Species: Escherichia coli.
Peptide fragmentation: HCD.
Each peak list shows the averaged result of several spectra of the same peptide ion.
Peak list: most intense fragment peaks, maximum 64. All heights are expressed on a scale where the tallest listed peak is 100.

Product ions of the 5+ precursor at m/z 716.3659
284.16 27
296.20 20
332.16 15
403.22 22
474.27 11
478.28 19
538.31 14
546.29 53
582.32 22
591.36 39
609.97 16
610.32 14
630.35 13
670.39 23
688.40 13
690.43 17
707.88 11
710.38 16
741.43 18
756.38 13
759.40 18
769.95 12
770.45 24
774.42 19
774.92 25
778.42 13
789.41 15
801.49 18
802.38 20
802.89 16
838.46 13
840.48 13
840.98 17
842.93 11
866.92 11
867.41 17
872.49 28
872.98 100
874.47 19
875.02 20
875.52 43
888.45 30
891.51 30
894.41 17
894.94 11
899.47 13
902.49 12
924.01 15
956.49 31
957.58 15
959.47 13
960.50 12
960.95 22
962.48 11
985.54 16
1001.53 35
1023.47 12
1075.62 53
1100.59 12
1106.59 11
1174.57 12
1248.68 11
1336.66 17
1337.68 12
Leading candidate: HGVALIVSGGIAPDLTGVGMEGGAMLNDASQIPHHR
Posterior probability: 0.90
Mods: none
Chemical formula: C153H249N47O48S2
Calculated monoisotopic mass: 3576.7930 Da
Intensity explained: 26%
Species: Escherichia coli
Order not fixed by the main ion series: H1-L5, S8-G10, I11-A12, P13-V18, G19-M20, G22-L26, N27-A29, S30-I32, P33-R36
Peak annotations: 478.28 (b5), 538.31 (b12 2+), 546.29 (y4), 591.36 (b6), 690.43 (b7), 802.38 (y15 2+), 802.89 (y15 2+ isotope), 866.92 (y16 2+), 867.41 (y16 2+ isotope), 874.47 (y7), 891.51 (b10), 960.95 (y18 2+), 1075.62 (b12), 1174.57 (y10)